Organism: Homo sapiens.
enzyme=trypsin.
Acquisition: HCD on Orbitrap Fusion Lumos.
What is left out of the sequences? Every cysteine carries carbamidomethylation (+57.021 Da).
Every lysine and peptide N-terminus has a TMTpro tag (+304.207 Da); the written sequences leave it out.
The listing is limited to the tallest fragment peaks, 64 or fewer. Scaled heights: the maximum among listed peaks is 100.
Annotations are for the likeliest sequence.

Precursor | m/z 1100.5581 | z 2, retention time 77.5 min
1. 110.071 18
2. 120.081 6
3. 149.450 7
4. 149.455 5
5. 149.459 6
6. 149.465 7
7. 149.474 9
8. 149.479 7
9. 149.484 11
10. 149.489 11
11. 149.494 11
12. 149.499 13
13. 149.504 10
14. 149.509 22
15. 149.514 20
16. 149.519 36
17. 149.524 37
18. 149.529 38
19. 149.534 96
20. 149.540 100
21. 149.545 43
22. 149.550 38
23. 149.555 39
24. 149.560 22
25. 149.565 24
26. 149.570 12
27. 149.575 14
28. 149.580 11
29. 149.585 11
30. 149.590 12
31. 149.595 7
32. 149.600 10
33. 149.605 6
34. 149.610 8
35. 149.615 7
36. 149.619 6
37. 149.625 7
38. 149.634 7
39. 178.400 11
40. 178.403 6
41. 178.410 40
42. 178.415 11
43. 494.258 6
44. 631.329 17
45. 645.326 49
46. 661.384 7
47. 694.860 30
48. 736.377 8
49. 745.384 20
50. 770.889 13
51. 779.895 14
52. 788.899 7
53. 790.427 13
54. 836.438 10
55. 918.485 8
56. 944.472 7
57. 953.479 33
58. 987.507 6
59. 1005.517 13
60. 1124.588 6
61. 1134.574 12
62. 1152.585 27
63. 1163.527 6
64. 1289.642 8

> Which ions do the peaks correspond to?
661.38: b3 +NEL
790.43: b4 +E
918.49: b5 +Q
1005.52: b6 +S
1152.59: b7 +F
1289.64: b8 +H
645.33: b8++
694.86: b9++ +V
745.38: b10++ +T
788.90: b11++ +S
953.48: b14++ +LTD
987.51: b6-H2O
1134.57: b7-H2O
736.38: b10-H2O++
779.90: b11-H2O++
836.44: b12-H2O++
944.47: b14-H2O++
1124.59: a7
110.07: Imm-H
120.08: Imm-F

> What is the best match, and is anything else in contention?
NELEQSFHVTSLTDIY
Certainty: very strong, 99%
Not ruled out: none found

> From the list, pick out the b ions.
b3, b4, b5, b6, b7, b8, b9, b10, b11 and b14.

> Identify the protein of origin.
Beta-mannosidase (MANBA, O00462), residues 864 to 879.

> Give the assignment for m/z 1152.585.
m/z 1152.585 = b7; the first 7 residues (NELEQSF), charge 1+.